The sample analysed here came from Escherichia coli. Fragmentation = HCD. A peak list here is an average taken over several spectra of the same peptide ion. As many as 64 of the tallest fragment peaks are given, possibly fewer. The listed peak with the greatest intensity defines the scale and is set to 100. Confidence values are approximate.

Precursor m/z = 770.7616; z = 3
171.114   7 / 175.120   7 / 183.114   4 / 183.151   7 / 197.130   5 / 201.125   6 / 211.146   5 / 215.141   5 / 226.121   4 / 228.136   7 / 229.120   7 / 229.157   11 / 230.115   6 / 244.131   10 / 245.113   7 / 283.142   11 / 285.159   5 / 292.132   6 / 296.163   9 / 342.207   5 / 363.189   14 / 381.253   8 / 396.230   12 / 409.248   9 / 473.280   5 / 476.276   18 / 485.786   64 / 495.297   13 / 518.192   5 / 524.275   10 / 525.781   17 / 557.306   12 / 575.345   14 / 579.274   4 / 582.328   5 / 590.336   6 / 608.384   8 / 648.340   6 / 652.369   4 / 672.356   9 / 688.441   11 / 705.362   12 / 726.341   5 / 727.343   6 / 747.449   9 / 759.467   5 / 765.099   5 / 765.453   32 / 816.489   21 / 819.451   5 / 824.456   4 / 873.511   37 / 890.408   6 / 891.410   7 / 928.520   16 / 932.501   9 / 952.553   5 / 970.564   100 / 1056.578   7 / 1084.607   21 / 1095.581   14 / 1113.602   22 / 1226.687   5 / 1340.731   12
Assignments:
  970.56 y_10
  485.79 y_10^2
  873.51 y_9
  765.45 b_7
  1113.60 b_10
  816.49 y_8
  1084.61 y_11
  476.28 y_4
  928.52 b_8
  575.35 y_5
  363.19 y_3
  495.30 PGGALV internal
  396.23 PGGAL internal
  557.31 b_10^2
  1340.73 b_12
  283.14 PGGA internal
  524.28 b_5
  244.13 DK internal
  747.45 b_7-H2O
  409.25 b_4
  296.16 b_3
  381.25 a_4
  229.12 LD internal
  171.11 GL internal
  1056.58 b_9
  228.14 LN internal
  201.13 LS internal
  292.13 YQ internal
  765.10 precursor-NH3^3
  1226.69 b_11
  759.47 y_7
  285.16 GLN internal
  342.21 LLD internal
  952.55 y_10-H2O
  652.37 b_6
  183.11 LS-H2O internal
What it could be:
1. Q[Gln->pyro-Glu]ALLDKIYQGLNPGGALVLSEK	very strong
Mods: cyclisation to pyroglutamate on Q1 | Elemental formula: C105H172N26O32 | Bond coverage: 16 of 21 | Order not fixed by the main ion series: Q1-L3, A16-L17, S20-K22